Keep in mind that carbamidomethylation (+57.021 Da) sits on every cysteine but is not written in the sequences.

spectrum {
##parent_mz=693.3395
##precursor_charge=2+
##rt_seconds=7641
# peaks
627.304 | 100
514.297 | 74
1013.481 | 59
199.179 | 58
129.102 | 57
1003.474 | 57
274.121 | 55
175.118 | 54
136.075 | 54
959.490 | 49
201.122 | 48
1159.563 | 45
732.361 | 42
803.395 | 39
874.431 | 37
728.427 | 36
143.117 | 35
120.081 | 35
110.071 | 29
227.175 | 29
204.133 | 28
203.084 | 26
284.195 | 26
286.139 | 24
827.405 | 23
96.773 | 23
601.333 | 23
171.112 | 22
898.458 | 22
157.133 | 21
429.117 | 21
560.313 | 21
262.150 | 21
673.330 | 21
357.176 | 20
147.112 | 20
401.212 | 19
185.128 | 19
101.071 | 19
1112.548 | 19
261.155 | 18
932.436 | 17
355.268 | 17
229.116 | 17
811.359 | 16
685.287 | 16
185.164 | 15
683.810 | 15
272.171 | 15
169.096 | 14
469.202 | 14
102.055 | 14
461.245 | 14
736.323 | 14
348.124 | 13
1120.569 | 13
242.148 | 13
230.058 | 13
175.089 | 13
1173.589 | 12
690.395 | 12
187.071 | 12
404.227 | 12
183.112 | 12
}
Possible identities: {"MAAVDASIPEPER": "99%"}
Molecular formula: C58H96N16O21S; Monoisotopic mass: 1384.6657 Da; Mass error: -0.9 ppm; Bond coverage: 7 of 12; Specificity: one end was not made by the enzyme
Fragment matches:
102.055	Imm-E
175.089	a2
175.118	y1
203.084	b2
242.148	int. AAV
274.121	b3
286.139	int. AVD
357.176	int. AAVD
401.212	y3
627.304	y5
898.458	y8
1013.481	y9
1112.548	y10

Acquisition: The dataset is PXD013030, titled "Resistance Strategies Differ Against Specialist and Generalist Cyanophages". Recorded for this sample: organism: Synechococcus; treatment: cyanophage infection. Enzyme used for proteolysis: trypsin. The instrument in this experiment was Q Exactive; ions were fragmented by HCD.